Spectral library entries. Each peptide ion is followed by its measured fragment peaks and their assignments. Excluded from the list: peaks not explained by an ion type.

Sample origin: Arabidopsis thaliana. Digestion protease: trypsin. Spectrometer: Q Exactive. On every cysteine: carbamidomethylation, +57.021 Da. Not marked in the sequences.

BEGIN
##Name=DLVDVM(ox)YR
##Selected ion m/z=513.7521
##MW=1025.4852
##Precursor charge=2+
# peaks
(798.382; 20) "y6"
(734.388; 38) "y6-CH4SO"
(699.317; 35) "y5"
(635.318; 45) "y5-CH4SO"
(584.289; 16) "y4"
(520.290; 22) "y4-CH4SO"
(485.221; 5) "y3"
(421.220; 5) "y3-CH4SO"
(338.183; 5) "y2"
(321.159; 1) "y2-NH3"
(247.110; 1) "int VM(ox)"
(229.119; 32) "b2"
(215.104; 4) "int VD"
(201.124; 100) "a2"
(187.109; 4) "int VD-CO"
(175.120; 15) "y1"
(158.094; 2) "y1-NH3"
(136.076; 10) "imm. Y"
END
Probability: 0.99

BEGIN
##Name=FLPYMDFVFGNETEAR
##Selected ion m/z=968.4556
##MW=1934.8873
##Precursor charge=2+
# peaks
(1675.753; 20) "y14"
(1578.701; 13) "y13"
(1415.633; 38) "y12"
(1398.613; 2) "y12-NH3"
(1284.592; 41) "y11"
(1267.565; 3) "y11-NH3"
(1169.565; 38) "y10"
(1022.495; 46) "y9"
(923.426; 100) "y8"
(906.406; 5) "y8-NH3"
(905.409; 2) "y8-H2O"
(838.380; 7) "y14^2"
(776.357; 56) "y7"
(759.333; 3) "y7-NH3"
(753.330; 9) "int PYMDFV"
(719.333; 8) "y6"
(702.306; 2) "y6-NH3"
(654.262; 18) "int PYMDF"
(605.293; 6) "y5"
(507.193; 44) "int PYMD"
(493.214; 2) "int MDFV"
(476.249; 11) "y4"
(394.145; 6) "int MDF"
(392.165; 13) "int PYM"
(375.202; 4) "y3"
(362.172; 3) "int DFV"
(358.215; 3) "b3"
(263.103; 2) "int DF"
(261.161; 9) "b2"
(261.125; 55) "int PY"
(247.076; 2) "int MD"
(246.157; 17) "y2"
(233.166; 23) "a2"
(233.130; 62) "int PY-CO"
(175.120; 11) "y1"
(136.076; 8) "imm. Y"
(120.082; 28) "imm. F"
END
Probability: 0.99

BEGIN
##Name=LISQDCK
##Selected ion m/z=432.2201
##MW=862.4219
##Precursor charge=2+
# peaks
(750.350; 15) "y6"
(733.329; 1) "y6-NH3"
(732.341; 2) "y6-H2O"
(637.264; 100) "y5"
(619.252; 3) "y5-H2O"
(550.232; 5) "y4"
(533.203; 6) "y4-NH3"
(491.156; 4) "int SQDC"
(422.172; 25) "y3"
(331.126; 11) "int SQD"
(307.145; 57) "y2"
(290.119; 4) "y2-NH3"
(289.135; 6) "y2-H2O"
(276.066; 4) "int DC"
(227.176; 9) "b2"
(216.099; 10) "int SQ"
(201.125; 3) "int IS"
(199.182; 85) "a2"
(173.130; 3) "int IS-CO"
(147.113; 11) "y1"
(130.087; 6) "y1-NH3"
(129.103; 14) "y1-H2O"
END
Probability: 0.99